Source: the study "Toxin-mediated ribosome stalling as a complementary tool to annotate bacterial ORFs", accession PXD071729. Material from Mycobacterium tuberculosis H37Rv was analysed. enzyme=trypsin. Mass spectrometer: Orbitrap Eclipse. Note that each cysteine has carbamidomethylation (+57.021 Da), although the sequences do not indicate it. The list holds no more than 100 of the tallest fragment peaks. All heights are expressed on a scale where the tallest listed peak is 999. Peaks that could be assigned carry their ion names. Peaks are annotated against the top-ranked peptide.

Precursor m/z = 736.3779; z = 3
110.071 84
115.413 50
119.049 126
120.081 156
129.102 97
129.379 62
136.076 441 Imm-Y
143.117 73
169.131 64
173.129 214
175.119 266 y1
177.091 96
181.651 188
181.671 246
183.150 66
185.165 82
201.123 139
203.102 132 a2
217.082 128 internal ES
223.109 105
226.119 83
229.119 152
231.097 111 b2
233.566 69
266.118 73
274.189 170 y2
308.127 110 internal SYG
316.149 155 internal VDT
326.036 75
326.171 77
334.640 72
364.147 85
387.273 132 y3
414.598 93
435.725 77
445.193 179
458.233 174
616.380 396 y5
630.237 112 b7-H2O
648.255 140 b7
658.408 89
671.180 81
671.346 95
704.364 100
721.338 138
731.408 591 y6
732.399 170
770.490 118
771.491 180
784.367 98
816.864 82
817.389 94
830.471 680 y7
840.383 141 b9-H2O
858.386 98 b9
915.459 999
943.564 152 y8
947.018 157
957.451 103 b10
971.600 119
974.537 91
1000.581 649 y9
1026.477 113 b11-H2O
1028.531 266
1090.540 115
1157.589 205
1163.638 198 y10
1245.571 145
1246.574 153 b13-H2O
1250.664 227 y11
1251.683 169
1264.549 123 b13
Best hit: TESDGGTPLVSYGIVDTQLVR (99%)
PTMs: none; Chemical formula: C95H155N25O35; Calculated monoisotopic mass: 2206.1117 Da; Explained intensity: 46%; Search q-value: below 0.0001; Taxon: Mycobacterium tuberculosis; Stretches of unproven order: T1-E2, S3-T7, P8-L9, T17-Q18